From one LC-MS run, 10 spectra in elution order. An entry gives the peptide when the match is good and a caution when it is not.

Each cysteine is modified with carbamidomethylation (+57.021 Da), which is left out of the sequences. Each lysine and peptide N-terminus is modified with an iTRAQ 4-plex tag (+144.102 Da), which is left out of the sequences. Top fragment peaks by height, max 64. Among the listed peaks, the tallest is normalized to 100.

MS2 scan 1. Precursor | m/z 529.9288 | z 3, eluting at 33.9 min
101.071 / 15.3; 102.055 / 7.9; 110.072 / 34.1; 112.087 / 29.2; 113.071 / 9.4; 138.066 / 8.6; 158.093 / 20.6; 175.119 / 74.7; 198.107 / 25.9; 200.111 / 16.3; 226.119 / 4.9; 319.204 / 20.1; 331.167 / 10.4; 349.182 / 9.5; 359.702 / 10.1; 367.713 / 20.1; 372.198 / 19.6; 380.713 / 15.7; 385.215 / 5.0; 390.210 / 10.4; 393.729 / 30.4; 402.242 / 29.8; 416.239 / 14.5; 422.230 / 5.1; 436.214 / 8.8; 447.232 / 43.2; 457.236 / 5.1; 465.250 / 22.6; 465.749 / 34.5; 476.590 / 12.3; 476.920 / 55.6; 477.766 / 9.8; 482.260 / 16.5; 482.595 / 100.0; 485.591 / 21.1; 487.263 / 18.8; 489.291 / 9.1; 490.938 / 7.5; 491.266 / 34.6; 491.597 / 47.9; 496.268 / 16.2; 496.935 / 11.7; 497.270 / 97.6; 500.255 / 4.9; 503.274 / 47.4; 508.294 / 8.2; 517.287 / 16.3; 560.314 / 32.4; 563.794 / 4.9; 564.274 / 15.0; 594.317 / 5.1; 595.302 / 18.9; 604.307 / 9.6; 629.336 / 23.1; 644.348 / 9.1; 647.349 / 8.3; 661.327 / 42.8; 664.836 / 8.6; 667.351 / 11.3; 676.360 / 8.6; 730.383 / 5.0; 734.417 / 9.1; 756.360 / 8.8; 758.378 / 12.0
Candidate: RSESRT(+79.97)SLGSQR
Reliability: moderate
Other possibilities: RSESRTS(+79.97)LGSQR (very weak)
Peaks accounted for, taking the likeliest candidate:
immonium Q 101.071
immonium E 102.055
immonium R-NH3 112.087
y1-NH3 158.093
y1 175.119
y3-H2O 372.198
b5 2+ 380.713
y3 390.210
b6-H3PO4 2+ 422.230
y4 447.232
b7-H3PO4 2+ 465.749
y9-H3PO4 2+ 487.263
a3 489.291
precursor-H3PO4 3+ 497.270
b3-NH3 500.255
b3 517.287
y5 560.314
b10-H3PO4 2+ 594.317
y11-H3PO4 2+ 595.302
y6-H2O 629.336
y6 647.349
y7-H3PO4 730.383

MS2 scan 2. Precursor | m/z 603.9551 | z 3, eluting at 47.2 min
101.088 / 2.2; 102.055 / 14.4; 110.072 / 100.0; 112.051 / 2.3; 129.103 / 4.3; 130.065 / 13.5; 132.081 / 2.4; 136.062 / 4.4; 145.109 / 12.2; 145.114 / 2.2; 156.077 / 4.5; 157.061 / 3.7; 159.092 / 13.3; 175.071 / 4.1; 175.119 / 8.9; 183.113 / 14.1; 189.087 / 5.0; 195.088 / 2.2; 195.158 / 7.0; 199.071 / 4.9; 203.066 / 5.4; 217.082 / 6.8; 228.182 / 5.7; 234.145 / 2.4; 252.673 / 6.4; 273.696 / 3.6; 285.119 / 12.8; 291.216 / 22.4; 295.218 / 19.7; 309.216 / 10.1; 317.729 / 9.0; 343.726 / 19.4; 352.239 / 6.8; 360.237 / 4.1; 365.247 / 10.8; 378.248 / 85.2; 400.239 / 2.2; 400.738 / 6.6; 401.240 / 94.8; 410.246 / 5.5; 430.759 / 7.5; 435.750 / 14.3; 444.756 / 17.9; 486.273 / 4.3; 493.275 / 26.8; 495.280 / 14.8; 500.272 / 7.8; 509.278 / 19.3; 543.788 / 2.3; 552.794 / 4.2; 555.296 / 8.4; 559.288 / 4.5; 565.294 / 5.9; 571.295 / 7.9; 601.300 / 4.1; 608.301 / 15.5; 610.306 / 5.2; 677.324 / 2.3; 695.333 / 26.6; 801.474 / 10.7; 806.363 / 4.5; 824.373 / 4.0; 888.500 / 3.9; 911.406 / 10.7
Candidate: KSLS(+79.97)DSESDDSK
Reliability: very strong
Other possibilities: n/a
Peaks accounted for:
immonium E 102.055
whole tag 145.109
int. DS-CO 175.071
int. SE-CO 189.087
int. SE-H2O 199.071
int. DS 203.066
int. SE 217.082
b2 2+ 252.673
y1 291.216
b3 2+ 309.216
b4-H3PO4 2+ 343.726
y2-H2O 360.237
y2 378.248
b5-H3PO4 2+ 401.240
b6-H3PO4 2+ 444.756
y3 493.275
b7-H3PO4 2+ 509.278
b8-H3PO4 2+ 552.794
precursor-H3PO4 3+ 571.295
y4 608.301
b9-H3PO4 2+ 610.306
y5-H2O 677.324
y5 695.333
b5-H3PO4 801.474
y6-H2O 806.363
y6 824.373
b6-H3PO4 888.500
y7 911.406

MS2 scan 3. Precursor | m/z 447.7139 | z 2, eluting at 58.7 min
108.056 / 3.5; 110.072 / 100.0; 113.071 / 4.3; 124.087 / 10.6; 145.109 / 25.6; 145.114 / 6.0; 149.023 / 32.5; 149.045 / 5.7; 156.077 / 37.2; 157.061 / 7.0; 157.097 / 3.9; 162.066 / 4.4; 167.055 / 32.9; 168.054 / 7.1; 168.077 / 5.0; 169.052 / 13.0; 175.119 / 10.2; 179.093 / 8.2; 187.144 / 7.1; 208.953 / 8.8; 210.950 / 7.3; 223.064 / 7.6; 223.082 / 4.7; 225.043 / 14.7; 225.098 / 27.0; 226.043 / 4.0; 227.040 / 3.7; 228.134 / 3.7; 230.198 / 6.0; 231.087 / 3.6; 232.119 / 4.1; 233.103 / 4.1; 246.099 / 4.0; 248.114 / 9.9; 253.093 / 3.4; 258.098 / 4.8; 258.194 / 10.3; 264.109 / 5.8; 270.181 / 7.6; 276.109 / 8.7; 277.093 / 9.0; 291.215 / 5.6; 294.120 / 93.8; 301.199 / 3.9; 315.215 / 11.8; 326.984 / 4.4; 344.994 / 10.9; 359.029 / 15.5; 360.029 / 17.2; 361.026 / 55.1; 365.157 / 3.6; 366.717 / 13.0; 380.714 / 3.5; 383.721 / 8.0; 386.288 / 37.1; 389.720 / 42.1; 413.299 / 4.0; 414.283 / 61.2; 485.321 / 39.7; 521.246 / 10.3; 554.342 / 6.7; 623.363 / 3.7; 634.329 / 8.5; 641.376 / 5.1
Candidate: LGVASS(+79.97)H
Reliability: strong
Other possibilities: n/a
Peaks accounted for:
immonium H 110.072
whole tag 145.109
y1 156.077
y2-H3PO4 225.098
int. GVA 228.134
a1 230.198
b1 258.194
b2 315.215
a3 386.288
b3 414.283
b4 485.321
b5-H2O 554.342
b6-H3PO4 641.376

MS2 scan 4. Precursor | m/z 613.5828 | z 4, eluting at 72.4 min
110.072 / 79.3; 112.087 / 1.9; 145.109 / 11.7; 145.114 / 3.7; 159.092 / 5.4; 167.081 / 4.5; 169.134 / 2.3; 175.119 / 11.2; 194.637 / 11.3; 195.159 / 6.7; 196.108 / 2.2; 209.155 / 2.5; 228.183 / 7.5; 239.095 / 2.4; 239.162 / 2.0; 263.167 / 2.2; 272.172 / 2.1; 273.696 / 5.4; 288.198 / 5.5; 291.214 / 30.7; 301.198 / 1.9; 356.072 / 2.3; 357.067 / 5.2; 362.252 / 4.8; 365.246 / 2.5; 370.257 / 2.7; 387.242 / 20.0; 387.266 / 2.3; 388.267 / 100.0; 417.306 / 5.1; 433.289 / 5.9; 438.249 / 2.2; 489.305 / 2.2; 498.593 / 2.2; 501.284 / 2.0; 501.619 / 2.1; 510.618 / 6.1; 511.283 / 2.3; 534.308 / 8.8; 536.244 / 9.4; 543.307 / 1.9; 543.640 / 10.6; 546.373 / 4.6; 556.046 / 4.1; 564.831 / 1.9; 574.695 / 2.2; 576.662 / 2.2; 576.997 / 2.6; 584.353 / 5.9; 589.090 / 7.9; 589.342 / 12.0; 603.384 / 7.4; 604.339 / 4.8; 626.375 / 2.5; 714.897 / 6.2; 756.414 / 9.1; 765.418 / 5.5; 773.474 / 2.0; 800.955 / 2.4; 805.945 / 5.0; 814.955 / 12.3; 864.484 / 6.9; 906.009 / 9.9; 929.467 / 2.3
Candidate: KWPS(+79.97)EEEKTVVTHPK
Reliability: moderate
Other possibilities: KWPSEEEKT(+79.97)VVTHPK (very weak)
Peaks accounted for, taking the likeliest candidate:
immonium H 110.072
whole tag 145.109
immonium W 159.092
y2 2+ 194.637
b1 2+ 209.155
y3 2+ 263.167
y1 291.214
y2-H2O 370.257
y2 388.267
b1 417.306
precursor-H3PO4 4+ 589.090
precursor-H3PO4 4+ M+1 589.342
b2 603.384
y4 626.375
b8-H3PO4 2+ 714.897
b9-H3PO4 2+ 765.418
b10-H3PO4 2+ 814.955
b11-H3PO4 2+ 864.484

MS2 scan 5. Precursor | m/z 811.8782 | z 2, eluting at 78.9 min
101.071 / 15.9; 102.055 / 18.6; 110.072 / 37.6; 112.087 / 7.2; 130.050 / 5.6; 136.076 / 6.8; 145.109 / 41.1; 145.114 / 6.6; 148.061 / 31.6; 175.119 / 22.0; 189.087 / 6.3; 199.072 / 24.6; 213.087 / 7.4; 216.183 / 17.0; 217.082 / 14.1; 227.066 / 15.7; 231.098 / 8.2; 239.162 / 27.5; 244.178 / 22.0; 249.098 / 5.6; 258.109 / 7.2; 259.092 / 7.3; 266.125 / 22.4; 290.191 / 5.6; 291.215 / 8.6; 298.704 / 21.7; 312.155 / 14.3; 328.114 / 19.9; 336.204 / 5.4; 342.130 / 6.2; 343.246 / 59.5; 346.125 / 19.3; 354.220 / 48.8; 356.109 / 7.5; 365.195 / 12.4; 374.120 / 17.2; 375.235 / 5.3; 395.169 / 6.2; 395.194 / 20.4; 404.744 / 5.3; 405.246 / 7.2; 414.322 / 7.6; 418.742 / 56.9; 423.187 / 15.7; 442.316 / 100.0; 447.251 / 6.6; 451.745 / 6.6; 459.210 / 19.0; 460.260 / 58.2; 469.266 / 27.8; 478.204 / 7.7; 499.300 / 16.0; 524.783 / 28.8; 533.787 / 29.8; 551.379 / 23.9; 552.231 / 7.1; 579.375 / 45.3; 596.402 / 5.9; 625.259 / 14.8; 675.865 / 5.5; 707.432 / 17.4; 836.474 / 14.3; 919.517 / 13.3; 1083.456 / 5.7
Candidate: VVVHQETEIS(+79.97)EE
Reliability: moderate
Other possibilities: VVVHQET(+79.97)EISEE (very weak)
Peaks accounted for, taking the likeliest candidate:
immonium Q 101.071
immonium E 102.055
immonium H 110.072
y1-H2O 130.050
whole tag 145.109
y1 148.061
int. ET-H2O 213.087
a1 216.183
int. ET 231.098
b1 244.178
int. QE 258.109
y2-H2O 259.092
int. HQ 266.125
int. VVH 336.204
b2 343.246
y3-H3PO4 346.125
int. VHQ 365.195
int. HQE 395.169
a3 414.322
b6 2+ 418.742
b3 442.316
y4-H3PO4 459.210
b7-H2O 2+ 460.260
b7 2+ 469.266
b8-H2O 2+ 524.783
b8 2+ 533.787
a4 551.379
b4 579.375
b5 707.432
b6 836.474
b7-H2O 919.517
y9-H3PO4 1083.456

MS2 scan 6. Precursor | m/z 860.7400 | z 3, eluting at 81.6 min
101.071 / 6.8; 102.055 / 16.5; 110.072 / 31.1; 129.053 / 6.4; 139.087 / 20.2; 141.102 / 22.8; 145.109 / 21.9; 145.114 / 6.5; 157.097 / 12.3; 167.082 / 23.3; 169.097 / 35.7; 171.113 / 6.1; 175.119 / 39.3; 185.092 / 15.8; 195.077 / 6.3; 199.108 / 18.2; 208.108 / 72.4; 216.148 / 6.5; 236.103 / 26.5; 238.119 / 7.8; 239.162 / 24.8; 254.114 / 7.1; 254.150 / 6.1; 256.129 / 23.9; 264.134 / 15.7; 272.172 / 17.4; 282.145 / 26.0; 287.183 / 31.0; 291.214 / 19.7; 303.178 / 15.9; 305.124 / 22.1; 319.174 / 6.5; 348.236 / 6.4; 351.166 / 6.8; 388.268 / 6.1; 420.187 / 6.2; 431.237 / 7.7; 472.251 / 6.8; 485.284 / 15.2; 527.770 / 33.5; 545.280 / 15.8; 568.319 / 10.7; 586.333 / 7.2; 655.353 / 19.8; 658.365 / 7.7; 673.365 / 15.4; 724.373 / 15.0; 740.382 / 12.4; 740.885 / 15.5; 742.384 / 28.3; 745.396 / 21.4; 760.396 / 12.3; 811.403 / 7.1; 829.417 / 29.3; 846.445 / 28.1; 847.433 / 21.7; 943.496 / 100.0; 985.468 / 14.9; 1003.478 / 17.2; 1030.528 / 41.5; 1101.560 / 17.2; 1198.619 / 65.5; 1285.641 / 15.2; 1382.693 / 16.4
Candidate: AAPTTSSSSS(+79.97)PPSPASPTSLNQGAR
Reliability: moderate
Other possibilities: AAPTTSSSS(+79.97)SPPSPASPTSLNQGAR (very weak)
Peaks accounted for, taking the likeliest candidate:
immonium Q 101.071
int. AP-CO 141.102
whole tag 145.109
int. PS-CO 157.097
int. PS-H2O 167.082
int. AP 169.097
int. PT-CO 171.113
y1 175.119
int. PS 185.092
int. PT 199.108
b1 216.148
int. SPA-H2O 238.119
int. SPA 256.129
int. PPS-H2O 264.134
int. PPS 282.145
b2 287.183
y3 303.178
y4 431.237
y9 2+ 472.251
b4 485.284
y5 545.280
b5-H2O 568.319
b5 586.333
b6-H2O 655.353
y6 658.365
b6 673.365
y15 2+ 740.382
y15 2+ M+1 740.885
b7-H2O 742.384
y7 745.396
b7 760.396
b8-H2O 829.417
y8 846.445
b8 847.433
y9 943.496
b10-H3PO4 1003.478
y10 1030.528
y11 1101.560
y12 1198.619
y13 1285.641
y14 1382.693

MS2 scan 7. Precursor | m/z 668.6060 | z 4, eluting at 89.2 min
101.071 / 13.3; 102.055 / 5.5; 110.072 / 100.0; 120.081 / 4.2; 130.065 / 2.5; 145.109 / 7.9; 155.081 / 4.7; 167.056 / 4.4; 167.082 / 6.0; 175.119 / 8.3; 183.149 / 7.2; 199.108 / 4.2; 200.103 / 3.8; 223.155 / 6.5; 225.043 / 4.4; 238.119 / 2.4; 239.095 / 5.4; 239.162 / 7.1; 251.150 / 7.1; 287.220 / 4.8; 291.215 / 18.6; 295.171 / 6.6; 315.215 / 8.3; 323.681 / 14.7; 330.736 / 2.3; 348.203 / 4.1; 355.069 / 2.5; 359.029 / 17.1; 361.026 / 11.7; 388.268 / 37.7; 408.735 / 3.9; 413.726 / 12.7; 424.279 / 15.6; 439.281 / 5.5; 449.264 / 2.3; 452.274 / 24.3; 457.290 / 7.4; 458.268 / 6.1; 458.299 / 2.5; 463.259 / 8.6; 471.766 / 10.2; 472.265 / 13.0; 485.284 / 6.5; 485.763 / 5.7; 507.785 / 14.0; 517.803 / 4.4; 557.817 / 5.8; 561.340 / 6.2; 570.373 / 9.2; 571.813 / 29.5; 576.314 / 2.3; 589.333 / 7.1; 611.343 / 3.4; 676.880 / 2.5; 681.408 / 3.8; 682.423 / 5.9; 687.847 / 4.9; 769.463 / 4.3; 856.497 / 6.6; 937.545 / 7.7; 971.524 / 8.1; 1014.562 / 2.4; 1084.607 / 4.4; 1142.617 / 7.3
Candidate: GIHHGPTVAQPIHLDSAQLS(+79.97)PK
Reliability: very strong
Other possibilities: n/a
Peaks accounted for:
immonium Q 101.071
immonium H 110.072
whole tag 145.109
int. GP 155.081
int. PT 199.108
int. AQ 200.103
int. IH-CO 223.155
int. IH 251.150
a2 287.220
y1 291.215
b4 2+ 295.171
b2 315.215
b5 2+ 323.681
int. PIH 348.203
y2 388.268
b7-H2O 2+ 413.726
a3 424.279
b3 452.274
y3-H3PO4 457.290
b8-H2O 2+ 463.259
b8 2+ 472.265
b9 2+ 507.785
a4 561.340
y4-H3PO4 570.373
b10 2+ 571.813
int. PIHLD 576.314
b4 589.333
b12 2+ 676.880
y6-H3PO4 769.463
y7-H3PO4 856.497
y8-H3PO4 971.524
b9 1014.562
y9-H3PO4 1084.607
b10 1142.617

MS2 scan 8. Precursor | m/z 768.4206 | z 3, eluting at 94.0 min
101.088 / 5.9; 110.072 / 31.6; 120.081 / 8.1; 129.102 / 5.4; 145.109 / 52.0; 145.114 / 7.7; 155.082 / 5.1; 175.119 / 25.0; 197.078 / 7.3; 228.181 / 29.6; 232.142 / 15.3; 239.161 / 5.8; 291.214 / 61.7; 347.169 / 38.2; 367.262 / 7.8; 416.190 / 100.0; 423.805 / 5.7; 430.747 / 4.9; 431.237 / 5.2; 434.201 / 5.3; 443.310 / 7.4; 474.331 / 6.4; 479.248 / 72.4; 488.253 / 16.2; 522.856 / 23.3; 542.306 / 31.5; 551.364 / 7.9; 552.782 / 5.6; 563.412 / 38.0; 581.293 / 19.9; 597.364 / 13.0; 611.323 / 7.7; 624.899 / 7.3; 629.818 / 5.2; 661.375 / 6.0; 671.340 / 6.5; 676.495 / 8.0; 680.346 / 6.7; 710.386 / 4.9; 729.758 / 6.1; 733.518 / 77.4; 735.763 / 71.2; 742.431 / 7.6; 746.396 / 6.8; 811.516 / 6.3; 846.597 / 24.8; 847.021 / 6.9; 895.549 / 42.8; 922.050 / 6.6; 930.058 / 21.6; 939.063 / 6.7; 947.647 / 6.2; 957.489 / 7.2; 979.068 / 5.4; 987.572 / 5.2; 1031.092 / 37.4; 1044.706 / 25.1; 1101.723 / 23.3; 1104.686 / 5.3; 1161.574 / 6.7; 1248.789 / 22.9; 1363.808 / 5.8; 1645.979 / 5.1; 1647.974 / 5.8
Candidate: SDS(+79.97)PGKDFGPTLGLKK
Reliability: very strong
Other possibilities: n/a
Peaks accounted for:
immonium F 120.081
whole tag 145.109
int. PG 155.082
b1 232.142
y1 291.214
b2 347.169
y4 2+ 367.262
b3-H3PO4 416.190
y5 2+ 423.805
int. GLK 443.310
y6 2+ 474.331
b7-H3PO4 2+ 479.248
y7 2+ 522.856
int. PGKD 542.306
y8 2+ 551.364
b8-H3PO4 2+ 552.782
y2 563.412
b9-H3PO4 2+ 581.293
y13 3+ 597.364
y9 2+ 624.899
b10-H3PO4 2+ 629.818
y3 676.495
b11-H3PO4 2+ 680.346
y4 733.518
precursor-H3PO4 3+ 735.763
int. PGKDFG 746.396
y5 846.597
y12 2+ 847.021
y13 2+ 895.549
y14-H3PO4 2+ 930.058
y6 947.647
b7-H3PO4 957.489
y15-H3PO4 2+ 987.572
y7 1044.706
y8 1101.723
b9-H3PO4 1161.574
y9 1248.789
y10 1363.808

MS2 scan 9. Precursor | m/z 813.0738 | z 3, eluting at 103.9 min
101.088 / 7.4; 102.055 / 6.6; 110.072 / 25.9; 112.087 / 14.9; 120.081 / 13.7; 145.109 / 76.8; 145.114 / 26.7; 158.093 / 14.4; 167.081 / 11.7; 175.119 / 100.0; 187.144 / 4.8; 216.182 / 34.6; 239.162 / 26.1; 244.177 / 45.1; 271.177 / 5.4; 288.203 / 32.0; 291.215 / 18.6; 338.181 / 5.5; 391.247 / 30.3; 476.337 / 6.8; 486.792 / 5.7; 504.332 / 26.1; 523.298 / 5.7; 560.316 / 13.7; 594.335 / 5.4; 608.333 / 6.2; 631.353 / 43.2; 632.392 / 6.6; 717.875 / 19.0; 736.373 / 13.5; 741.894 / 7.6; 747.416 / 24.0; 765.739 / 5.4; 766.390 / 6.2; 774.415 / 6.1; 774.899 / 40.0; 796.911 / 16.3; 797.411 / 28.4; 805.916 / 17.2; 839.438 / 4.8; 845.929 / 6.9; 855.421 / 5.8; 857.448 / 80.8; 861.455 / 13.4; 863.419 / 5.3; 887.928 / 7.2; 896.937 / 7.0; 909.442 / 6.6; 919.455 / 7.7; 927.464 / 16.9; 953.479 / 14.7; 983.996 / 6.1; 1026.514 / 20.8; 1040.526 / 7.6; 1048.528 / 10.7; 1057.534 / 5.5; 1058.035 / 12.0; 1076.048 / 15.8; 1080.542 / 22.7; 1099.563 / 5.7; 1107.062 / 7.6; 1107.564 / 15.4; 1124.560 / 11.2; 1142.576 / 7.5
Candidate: VFLQDNPTRPTS(+79.97)PEAGNTLR
Reliability: strong
Other possibilities: n/a
Peaks accounted for:
immonium E 102.055
immonium R-NH3 112.087
immonium F 120.081
whole tag 145.109
y1-NH3 158.093
y1 175.119
a1 216.182
b1 244.177
y2-NH3 271.177
y2 288.203
b2 391.247
a3 476.337
b3 504.332
y5 560.316
b9 2+ 608.333
y6 631.353
b4 632.392
b12-H3PO4 2+ 741.894
b5 747.416
y15-H3PO4 2+ 796.911
y15-H3PO4 2+ M+1 797.411
y8-H2O 839.438
y8 857.448
b6 861.455
b18-H3PO4 2+ 1026.514
y19-H3PO4 2+ 1048.528

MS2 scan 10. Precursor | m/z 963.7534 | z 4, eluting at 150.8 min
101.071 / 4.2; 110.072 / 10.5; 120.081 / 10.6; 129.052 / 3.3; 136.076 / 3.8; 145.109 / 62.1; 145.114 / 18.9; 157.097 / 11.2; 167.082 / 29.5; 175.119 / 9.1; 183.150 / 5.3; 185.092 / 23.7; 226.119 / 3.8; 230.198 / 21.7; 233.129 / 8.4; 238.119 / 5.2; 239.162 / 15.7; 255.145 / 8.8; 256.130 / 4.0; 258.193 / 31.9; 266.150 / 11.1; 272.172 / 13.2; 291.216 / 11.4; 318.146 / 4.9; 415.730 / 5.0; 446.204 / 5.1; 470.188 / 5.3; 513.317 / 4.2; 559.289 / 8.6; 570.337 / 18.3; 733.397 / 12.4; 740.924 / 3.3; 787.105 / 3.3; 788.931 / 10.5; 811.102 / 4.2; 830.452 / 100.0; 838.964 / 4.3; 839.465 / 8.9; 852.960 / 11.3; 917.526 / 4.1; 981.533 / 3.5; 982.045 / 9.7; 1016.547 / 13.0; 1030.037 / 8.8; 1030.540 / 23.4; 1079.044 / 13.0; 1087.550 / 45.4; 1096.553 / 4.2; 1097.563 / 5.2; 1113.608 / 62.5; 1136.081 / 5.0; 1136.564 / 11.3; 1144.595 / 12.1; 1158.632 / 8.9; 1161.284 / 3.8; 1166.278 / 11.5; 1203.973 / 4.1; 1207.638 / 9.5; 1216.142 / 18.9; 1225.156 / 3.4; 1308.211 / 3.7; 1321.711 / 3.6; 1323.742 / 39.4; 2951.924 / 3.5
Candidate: LPSAPT(+79.97)PLRPSFSRISQPAADDPLPSVPYGQLPR
Reliability: moderate
Other possibilities: LPS(+79.97)APTPLRPSFSRISQPAADDPLPSVPYGQLPR (very weak)
Peaks accounted for, taking the likeliest candidate:
immonium Q 101.071
immonium F 120.081
immonium Y 136.076
whole tag 145.109
int. PS-CO 157.097
int. PS-H2O 167.082
y1 175.119
int. PS 185.092
int. QP 226.119
a1 230.198
int. PSA-H2O 238.119
y2-NH3 255.145
int. PSA 256.130
b1 258.193
y2 272.172
int. PYG 318.146
y7 2+ 415.730
int. PYGQ 446.204
int. PAADD 470.188
b4 513.317
int. PYGQL 559.289
y5 570.337
y6 733.397
y7 830.452
b16-H3PO4 2+ 917.526
y9 1016.547
b17 2+ 1030.540
y10 1113.608
b21-H3PO4 2+ 1158.632
b21 2+ 1207.638
b22-H3PO4 2+ 1216.142
y12 1323.742

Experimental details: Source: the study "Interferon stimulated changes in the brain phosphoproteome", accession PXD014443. The biological source of the sample is Mus musculus. The study asks how type I interferon (IFN-α) changes protein phosphorylation in the brain. Primary mouse microglia and astrocytes were treated with IFN-α for 0, 5, 15 and 30 min, and cerebella of transgenic GIFN39 mice with brain-targeted IFN-α production were compared with wild-type mice. Conditions were multiplexed with isobaric labels, and peptides were split into phospho-enriched and non-phosphorylated populations with HILIC fractionation. Sample details: material: primary astrocytes; extract: singly phosphorylated peptides; fraction: 2. Proteins were subjected to digestion with trypsin. The instrument used was Q Exactive.